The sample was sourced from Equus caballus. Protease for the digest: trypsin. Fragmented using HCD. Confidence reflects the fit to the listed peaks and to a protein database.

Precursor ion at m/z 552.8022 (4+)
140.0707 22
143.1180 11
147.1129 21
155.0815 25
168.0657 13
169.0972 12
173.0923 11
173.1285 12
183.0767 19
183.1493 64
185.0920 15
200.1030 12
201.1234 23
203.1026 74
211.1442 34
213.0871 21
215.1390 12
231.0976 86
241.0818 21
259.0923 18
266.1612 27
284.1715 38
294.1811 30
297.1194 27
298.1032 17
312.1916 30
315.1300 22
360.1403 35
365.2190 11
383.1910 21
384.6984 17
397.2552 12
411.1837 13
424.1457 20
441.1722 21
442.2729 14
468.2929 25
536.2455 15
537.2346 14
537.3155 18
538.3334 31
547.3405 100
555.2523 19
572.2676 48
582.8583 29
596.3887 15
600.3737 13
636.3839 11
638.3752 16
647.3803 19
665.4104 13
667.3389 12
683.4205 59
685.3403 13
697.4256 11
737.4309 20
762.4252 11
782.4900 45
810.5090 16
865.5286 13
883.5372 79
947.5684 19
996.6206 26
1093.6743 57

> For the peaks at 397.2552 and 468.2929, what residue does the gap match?
The two peaks differ by 71.0377; this matches alanine (A), residue mass 71.0371.

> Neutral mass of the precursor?
(m/z − 1.00728) × 4 = 2207.180 Da.

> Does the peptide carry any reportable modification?
No, none.

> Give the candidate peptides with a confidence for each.
QADLSGITEEAPLTVSKALHK
Est. probability: 99%

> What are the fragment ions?
547.34 is y10++ | 231.10 is int(TE) | 883.54 is y8 | 203.10 is int(TE-CO) | 183.15 is int(PL-CO) | 683.42 is y6 | 1093.67 is y10 | 572.27 is b6 | 782.49 is y7 | 284.17 is y2 | 360.14 is int(TEE) | 211.14 is int(PL) | 538.33 is y10-H2O++ | 294.18 is int(PLT-H2O) | 312.19 is int(PLT) | 582.86 is y11++ | 266.16 is y2-H2O | 297.12 is b3-H2O | 996.62 is y9 | 468.29 is y4 | 201.12 is int(LS) | 315.13 is b3 | 213.09 is int(TE-H2O) | 147.11 is y1 | 241.08 is int(EE-H2O) | 647.38 is y12++ | 183.08 is b2-NH3 | 259.09 is int(EE) | 298.10 is b3-NH3 | 638.38 is y12-H2O++ | 596.39 is y5 | 442.27 is y8++ | 665.41 is y6-H2O | 865.53 is y8-H2O | 411.18 is b4-NH3 | 169.10 is int(AP) | 215.14 is int(IT) | 667.34 is b7-H2O | 173.13 is int(LS-CO) | 397.26 is y3 | 200.10 is b2 | 762.43 is y14++

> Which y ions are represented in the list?
y1, y2, y3, y4, y5, y6, y7, y8, y9, y10, y11, y12 and y14.